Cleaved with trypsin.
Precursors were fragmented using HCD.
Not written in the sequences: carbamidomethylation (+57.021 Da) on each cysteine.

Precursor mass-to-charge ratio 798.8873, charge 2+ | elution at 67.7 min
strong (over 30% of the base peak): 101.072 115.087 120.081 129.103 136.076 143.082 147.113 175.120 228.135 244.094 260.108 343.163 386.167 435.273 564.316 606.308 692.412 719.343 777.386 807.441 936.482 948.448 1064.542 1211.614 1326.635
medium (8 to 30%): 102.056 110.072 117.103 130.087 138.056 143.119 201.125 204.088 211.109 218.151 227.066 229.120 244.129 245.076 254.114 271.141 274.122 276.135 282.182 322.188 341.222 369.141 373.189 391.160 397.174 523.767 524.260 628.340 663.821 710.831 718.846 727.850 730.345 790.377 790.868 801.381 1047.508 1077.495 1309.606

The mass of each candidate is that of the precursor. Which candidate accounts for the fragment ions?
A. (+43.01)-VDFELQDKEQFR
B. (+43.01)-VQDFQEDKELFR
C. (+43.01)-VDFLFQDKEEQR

Answer: B

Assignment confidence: confident
Marked peaks: y1+ (175.120); imm(F) (120.081); internal QD (244.094); y7+ (936.482); imm(Q) (101.072); y10+ (1326.635); y11-NH3++ (719.343); y5+ (692.412); y8+ (1064.542); y9++ (606.308); y6+ (807.441); a1+ (115.087); y9+ (1211.614); b1+ (143.082); y3+ (435.273); b3+ (386.167); y4+ (564.316); y2+ (322.188); p-NH3++ (790.377); internal ED (245.076); y11-H2O++ (718.846); y11++ (727.850); y8-NH3+ (1047.508); b3-NH3+ (369.141); b2+ (271.141); y10++ (663.821); imm(E) (102.056); y8-H2O++ (523.767); y10-NH3+ (1309.606); internal FQ (276.135); y8-NH3++ (524.260); b2-NH3+ (254.114); internal DK (244.129); internal QDF (391.160); internal ED-H2O (227.066)